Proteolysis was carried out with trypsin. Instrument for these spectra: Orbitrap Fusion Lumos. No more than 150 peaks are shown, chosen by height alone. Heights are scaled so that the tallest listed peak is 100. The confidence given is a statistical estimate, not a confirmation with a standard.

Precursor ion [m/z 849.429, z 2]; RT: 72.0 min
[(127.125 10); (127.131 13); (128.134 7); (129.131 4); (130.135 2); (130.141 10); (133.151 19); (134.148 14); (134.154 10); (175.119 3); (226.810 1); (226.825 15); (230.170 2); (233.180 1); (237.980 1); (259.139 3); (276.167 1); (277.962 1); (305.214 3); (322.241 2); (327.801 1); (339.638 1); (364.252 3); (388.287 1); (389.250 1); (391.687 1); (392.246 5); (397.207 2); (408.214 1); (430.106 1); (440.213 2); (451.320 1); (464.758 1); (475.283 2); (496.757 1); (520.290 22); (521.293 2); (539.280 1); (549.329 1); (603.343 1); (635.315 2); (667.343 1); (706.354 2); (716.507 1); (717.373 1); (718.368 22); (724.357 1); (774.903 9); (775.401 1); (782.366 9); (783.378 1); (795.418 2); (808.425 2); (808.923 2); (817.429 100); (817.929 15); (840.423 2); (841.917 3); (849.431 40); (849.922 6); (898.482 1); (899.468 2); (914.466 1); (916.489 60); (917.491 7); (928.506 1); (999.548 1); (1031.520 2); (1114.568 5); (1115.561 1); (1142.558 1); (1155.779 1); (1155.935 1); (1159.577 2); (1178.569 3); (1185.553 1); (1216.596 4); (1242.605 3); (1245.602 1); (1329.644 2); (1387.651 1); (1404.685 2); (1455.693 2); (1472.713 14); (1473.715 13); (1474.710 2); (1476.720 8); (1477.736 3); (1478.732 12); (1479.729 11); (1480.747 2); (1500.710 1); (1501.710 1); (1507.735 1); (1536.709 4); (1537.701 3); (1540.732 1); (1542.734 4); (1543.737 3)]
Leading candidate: [TMTpro]-SM[Oxidation]QDPIADMLTR
Confidence: near certain
PTMs: a TMTpro tag on the N-terminus and oxidation on M2
Chemical formula: C64[13C]7H121N17[15N]2O24S2
Calculated mass: 1696.8449 Da
Bond coverage: 10 of 11
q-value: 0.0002
Stretches of unproven order: P5-I6
Peak assignments:
127.13 tag reporter
127.13 tag reporter
128.13 tag reporter
129.13 tag reporter
130.14 tag reporter
130.14 tag reporter
133.15 tag reporter
134.15 tag reporter
134.15 tag reporter
175.12 y1
259.14 y2-NH3
276.17 y2
305.21 cleaved tag
364.25 a1
389.25 y3
392.25 b1
397.21 internal-DPIA
475.28 b2-CH4SO
520.29 y4
521.29 y4 M+1
539.28 b2
603.34 b3-CH4SO
635.32 y5
667.34 b3
706.35 y6
718.37 b4-CH4SO
782.37 b4
817.43 precursor-CH4SO^2
817.93 precursor-CH4SO^2 M+1
840.42 precursor-H2O^2
849.43 precursor^2
898.48 y8-H2O
899.47 y8-NH3
916.49 y8
917.49 y8 M+1
928.51 b6-CH4SO
999.55 b7-CH4SO
1031.52 y9
1114.57 b8-CH4SO
1142.56 y10-NH3
1159.58 y10
1178.57 b8
1242.61 y11-CH4SO
1245.60 b9-CH4SO
1404.69 b10-H2O